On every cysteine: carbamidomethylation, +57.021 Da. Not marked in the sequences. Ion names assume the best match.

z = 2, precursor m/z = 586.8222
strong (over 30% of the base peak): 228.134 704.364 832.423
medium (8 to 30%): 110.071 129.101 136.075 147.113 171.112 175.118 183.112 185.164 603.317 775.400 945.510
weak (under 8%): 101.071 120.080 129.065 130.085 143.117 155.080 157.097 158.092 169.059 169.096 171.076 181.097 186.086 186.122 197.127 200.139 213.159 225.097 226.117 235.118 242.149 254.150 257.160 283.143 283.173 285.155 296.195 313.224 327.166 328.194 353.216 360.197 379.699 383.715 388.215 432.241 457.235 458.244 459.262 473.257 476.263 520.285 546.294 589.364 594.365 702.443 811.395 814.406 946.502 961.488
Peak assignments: 832.42 y9; 228.13 b3; 704.36 y7; 603.32 y6; 129.10 int GV-CO; 775.40 y8; 945.51 y10; 185.16 int VL-CO; 175.12 y1; 171.11 int LG; 360.20 y3; 814.41 y9-H2O; 242.15 int LGA; 200.14 a3; 546.29 y5; 285.16 int VGQ; 101.07 a2; 129.07 b2; 186.09 int GQ; 143.12 int LG-CO; 158.09 y1-NH3; 213.16 int VL; 459.26 y4; 157.10 int GV; 473.26 y10 2+
ID: AGVLGATGSVGQR, probability 99%
Modifications: none
Cleavages seen: 10 of 12
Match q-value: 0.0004
Source protein: Aspartate-semialdehyde dehydrogenase (DASC09_050400, A0AAV5QU16)
Location: 9-21
Precursor neutral mass: 1171.630 Da
Residues the ladder does not order: A1-G2, G11-Q12

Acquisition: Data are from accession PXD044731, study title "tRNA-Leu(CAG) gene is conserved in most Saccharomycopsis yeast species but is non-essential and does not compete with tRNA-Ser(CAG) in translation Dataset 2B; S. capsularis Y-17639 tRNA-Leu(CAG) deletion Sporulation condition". Sample organism: Saccharomycopsis capsularis. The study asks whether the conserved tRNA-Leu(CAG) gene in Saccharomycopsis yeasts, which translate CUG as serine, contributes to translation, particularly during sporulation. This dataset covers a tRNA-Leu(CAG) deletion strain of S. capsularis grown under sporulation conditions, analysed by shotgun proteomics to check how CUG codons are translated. The sample: strain: NRRL Y-17639; genotype: tRNA-Leu(CAG) deletion; material: cells; treatment: sporulation condition; medium: YM agar; time: 24 days at 25 °C. Digested with trypsin. Spectra were acquired on Q Exactive. The peak lists were processed by MaxQuant, which moves fragments of known charge to their 1+ m/z.